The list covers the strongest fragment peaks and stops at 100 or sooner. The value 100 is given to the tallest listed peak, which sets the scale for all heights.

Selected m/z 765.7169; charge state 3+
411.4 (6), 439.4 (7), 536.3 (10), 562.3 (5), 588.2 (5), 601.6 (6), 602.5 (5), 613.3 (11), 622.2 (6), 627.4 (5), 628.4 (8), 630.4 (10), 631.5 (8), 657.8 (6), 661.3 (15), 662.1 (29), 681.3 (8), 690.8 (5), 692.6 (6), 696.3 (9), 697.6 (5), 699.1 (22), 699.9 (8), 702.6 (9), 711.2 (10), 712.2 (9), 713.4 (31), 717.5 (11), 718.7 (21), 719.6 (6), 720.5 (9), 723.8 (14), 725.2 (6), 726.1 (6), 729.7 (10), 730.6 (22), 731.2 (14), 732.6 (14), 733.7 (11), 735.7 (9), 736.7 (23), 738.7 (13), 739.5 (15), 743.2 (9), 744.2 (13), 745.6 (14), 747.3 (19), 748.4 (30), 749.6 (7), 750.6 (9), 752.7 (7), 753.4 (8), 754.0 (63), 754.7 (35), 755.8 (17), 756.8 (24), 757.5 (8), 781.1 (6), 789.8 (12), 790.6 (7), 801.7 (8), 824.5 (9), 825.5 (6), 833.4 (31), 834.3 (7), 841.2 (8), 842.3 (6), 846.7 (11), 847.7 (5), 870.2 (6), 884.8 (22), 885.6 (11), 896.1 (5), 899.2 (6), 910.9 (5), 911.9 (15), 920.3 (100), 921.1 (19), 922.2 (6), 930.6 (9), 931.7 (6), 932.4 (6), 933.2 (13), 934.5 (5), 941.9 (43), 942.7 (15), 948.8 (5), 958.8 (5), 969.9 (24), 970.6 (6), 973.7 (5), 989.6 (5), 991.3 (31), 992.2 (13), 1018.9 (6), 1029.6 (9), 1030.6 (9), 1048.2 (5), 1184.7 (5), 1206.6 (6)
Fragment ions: y10(2+) 536.3; y6 630.4; b12(2+) 661.3; y12(2+) 662.1; y7 717.5; y13(2+) 718.7; y14(2+) 754.0; b14(2+) or y15(2+) 789.8; b15(2+) or y16(2+) 833.4; y17(2+) 920.3; y18(2+) 969.9
Peptide candidates:
#1 EDLVC[+71.0371]SAALHNPQESPATLTK | about even
Measured neutral mass: 2294.129 Da

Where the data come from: Origin (species): Mus musculus. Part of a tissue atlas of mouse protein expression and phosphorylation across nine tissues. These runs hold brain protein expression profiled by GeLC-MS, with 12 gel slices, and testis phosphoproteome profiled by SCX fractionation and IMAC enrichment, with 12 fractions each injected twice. Experimental condition: run type: fraction series; material: brain; extract: whole proteome, in-gel tryptic digest; fraction: 3. The sample was digested using trypsin. MS instrument: LTQ Orbitrap | fragmentation: CID. Low-resolution MS/MS; allow 0.5 m/z on fragment masses.